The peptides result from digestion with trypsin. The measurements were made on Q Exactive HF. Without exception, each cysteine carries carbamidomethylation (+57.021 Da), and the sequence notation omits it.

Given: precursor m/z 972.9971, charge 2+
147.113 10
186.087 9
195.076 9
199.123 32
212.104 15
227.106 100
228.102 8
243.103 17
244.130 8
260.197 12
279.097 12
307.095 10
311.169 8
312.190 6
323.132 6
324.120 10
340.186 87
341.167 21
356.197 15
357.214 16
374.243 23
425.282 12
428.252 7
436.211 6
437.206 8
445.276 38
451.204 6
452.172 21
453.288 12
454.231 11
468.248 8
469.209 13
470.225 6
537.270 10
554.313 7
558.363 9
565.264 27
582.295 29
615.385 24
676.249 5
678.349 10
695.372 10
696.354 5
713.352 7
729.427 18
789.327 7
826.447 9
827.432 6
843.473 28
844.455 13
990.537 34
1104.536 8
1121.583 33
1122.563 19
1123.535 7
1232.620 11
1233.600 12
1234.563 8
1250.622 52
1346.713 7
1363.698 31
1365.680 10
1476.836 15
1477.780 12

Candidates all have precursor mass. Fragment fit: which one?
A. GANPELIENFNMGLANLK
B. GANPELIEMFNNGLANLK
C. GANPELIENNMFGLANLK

B = GANPELIEMFNNGLANLK. Ion types: b and y; matched: 12 for A, 15 for B and 12 for C.

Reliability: 99%
Explained peaks:
- 147.113: y1
- 186.087: int AN
- 212.104: int NP
- 227.106: int PE
- 260.197: y2
- 323.132: b4-NH3
- 340.186: int PEL
- 356.197: int NGLA
- 357.214: y3-NH3
- 374.243: y3
- 428.252: y4-NH3
- 445.276: y4
- 452.172: b5-NH3
- 454.231: int NPEL
- 469.209: b5
- 558.363: y5
- 565.264: b6-NH3
- 582.295: b6
- 615.385: y6
- 678.349: b7-NH3
- 695.372: b7
- 713.352: int PELIEM
- 729.427: y7
- 826.447: y8-NH3
- 843.473: y8
- 990.537: y9
- 1104.536: y10-NH3
- 1121.583: y10
- 1232.620: y11-H2O
- 1233.600: y11-NH3
- 1250.622: y11
- 1363.698: y12